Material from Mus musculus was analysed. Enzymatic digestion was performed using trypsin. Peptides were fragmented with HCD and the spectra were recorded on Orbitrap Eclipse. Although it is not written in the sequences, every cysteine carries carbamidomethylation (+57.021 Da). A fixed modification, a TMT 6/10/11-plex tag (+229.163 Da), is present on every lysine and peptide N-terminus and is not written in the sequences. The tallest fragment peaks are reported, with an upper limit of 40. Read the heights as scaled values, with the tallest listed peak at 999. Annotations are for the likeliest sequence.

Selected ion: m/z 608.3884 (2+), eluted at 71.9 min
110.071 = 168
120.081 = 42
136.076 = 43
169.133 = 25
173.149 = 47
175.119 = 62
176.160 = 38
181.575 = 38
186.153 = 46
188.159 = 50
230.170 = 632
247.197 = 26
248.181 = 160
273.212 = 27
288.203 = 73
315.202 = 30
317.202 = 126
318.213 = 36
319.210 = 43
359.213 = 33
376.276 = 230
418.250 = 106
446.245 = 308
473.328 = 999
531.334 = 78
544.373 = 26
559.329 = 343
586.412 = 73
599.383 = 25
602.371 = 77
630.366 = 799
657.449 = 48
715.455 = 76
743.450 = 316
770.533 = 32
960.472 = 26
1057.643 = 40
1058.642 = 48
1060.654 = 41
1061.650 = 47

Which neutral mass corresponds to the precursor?
Neutral mass: 1214.762 Da; formula: (m/z − 1.00728) × 2.

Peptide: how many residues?
It has 7 residues.

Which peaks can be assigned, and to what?
230.170 whole tag
317.202 b1
376.276 y1
418.250 a2
446.245 b2
473.328 y2
531.334 a3
559.329 b3
586.412 y3
599.383 prec-H2O^2
602.371 a4
630.366 b4
657.449 y4
715.455 a5
743.450 b5
770.533 y5

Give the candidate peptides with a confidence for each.
SELAIPK (prob. 99%)

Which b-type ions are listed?
b1, b2, b3, b4 and b5.

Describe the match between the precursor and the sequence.
Theoretical m/z = 608.3893, thus error = -1.5 ppm.

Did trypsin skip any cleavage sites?
Missed sites: 0.